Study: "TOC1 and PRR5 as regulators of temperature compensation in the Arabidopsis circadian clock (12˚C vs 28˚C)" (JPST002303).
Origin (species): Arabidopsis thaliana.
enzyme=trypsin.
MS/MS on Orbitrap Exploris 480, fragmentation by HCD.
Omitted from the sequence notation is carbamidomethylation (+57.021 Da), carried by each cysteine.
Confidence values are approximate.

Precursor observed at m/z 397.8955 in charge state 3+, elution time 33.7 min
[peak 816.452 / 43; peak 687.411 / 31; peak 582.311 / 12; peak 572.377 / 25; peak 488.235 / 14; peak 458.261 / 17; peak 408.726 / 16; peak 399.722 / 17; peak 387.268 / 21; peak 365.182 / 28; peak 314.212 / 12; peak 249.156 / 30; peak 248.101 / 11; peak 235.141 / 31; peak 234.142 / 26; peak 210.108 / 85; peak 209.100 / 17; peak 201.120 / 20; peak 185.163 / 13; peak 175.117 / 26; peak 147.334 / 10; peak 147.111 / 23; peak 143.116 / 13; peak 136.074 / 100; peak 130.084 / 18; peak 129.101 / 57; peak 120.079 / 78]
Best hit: LYVEDGKIVR
Match confidence: very high
Mods: none
Molecular formula: C54H90N14O16
Calculated monoisotopic mass: 1190.6659 Da
Precursor mass error: -1.0 ppm
Explained intensity: 41%
Bond coverage: 6 of 9
Species: Arabidopsis thaliana
Measured neutral mass: 1190.665 Da
Matched peaks: Imm-Y = 136.074; y1 = 175.117; a2 = 249.156; y3 = 387.268; y7-H2O^2 = 399.722; y7^2 = 408.726; y8^2 = 458.261; y5 = 572.377; y6 = 687.411; y7 = 816.452